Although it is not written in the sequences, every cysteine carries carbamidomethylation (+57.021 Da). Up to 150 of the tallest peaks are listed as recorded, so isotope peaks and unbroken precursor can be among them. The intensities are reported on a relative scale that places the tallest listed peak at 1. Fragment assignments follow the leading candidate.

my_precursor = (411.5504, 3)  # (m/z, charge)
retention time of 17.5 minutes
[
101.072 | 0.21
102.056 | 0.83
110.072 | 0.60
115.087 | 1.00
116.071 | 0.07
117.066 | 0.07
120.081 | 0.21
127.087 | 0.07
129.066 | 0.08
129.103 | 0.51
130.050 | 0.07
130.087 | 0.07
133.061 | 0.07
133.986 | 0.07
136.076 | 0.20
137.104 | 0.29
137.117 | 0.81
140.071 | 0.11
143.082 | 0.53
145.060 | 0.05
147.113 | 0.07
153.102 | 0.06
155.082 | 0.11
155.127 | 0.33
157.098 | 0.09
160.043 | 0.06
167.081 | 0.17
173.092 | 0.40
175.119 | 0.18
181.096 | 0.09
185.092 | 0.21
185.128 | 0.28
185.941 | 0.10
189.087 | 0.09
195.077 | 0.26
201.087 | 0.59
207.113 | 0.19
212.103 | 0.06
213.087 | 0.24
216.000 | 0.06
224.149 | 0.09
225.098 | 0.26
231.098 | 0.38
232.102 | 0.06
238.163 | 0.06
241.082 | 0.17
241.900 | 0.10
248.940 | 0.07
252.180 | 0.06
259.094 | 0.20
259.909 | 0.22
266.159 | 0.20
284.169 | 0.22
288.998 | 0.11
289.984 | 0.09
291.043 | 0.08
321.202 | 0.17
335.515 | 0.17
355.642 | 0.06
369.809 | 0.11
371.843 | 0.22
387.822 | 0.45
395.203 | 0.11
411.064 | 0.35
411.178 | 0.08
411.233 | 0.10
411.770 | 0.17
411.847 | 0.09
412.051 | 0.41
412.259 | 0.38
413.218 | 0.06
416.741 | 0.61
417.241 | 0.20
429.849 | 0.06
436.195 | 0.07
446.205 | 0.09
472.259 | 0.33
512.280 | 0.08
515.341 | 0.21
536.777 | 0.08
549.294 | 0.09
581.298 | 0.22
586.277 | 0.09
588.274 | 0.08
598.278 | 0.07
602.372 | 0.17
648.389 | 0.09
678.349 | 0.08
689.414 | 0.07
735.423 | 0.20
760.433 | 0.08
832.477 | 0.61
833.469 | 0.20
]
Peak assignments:
- 102.056: imm E
- 115.087: a2
- 137.117: y1-H2O
- 143.082: b2
- 155.127: y1
- 207.113: y3++
- 266.159: y2-H2O
- 284.169: y2
- 321.202: internal PSK(+8.01)
- 395.203: y3-H2O
- 413.218: y3
- 416.741: y7++
- 417.241: y7++ isotope
- 472.259: y8-H2O++
- 512.280: y4
- 536.777: y9-H2O++
- 581.298: y10++
- 648.389: y5
- 735.423: y6
- 832.477: y7
Rank 1: AAEEPSK(+8.01)VEEK(+8.01) (99%)
Molecular formula: C39[13C]12H85N9[15N]4O21
Theoretical neutral mass: 1231.6267 Da
Mass error: +2.2 ppm
Intensity explained: 37%
Cleavages seen: 9 of 10
From protein: Myristoylated alanine-rich C-kinase substrate (MARCKS, P29966)
Residues: 257-267
Residues whose order the peaks leave open: none

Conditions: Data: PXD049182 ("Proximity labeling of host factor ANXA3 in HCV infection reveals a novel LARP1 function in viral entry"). The study looks for host proteins near annexin A3 (ANXA3) in hepatitis C virus-infected hepatoma cells, using BioID2 proximity labeling with SILAC quantification. ANXA3-BioID2 or BioID2-only cells, HCV-infected or uninfected, were biotin-labeled. Sample details: organism: Homo sapiens; hepatitis C virus; strain: Huh7.5; material: cell lysate streptavidin pull-down; extract: biotinylated proteins, streptavidin enrichment, in-gel trypsin digest. Protein digestion was performed with trypsin. The instrument was Q Exactive, and the fragmentation method was HCD.